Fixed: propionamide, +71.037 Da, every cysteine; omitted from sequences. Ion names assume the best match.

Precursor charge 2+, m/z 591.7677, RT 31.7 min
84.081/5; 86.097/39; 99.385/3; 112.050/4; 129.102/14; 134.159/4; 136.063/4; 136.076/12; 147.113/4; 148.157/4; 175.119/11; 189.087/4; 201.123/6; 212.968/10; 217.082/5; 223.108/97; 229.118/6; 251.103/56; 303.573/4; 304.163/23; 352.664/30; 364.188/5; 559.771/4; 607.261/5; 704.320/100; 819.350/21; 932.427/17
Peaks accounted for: 175.119 (y1 +R), 304.163 (y2 +E), 607.261 (y5 +STD), 704.320 (y6 +P), 352.664 (y6++), 819.350 (y7 +D), 932.427 (y8 +I), 251.103 (b2 +SY), 364.188 (b3 +I), 223.108 (a2), 189.087 (internal ST), 201.123 (internal ID-CO), 217.082 (internal TD), 229.118 (internal ID), 86.097 (imm L/I), 136.076 (imm Y)
Best candidate: SYIDPSTDER
Confidence: 0.99
Modified residues: none | Monoisotopic mass: 1181.5200 Da | Error: +0.7 ppm | Bond coverage: 6 of 9 | Measured neutral mass: 1181.521 Da | Stretches of unproven order: S1-Y2, S6-D8

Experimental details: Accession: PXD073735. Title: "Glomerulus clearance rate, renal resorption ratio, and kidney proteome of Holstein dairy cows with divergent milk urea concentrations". Sampled organism(s): Bos taurus. Enzymatic digestion was performed using trypsin. The instrument was Q Exactive HF.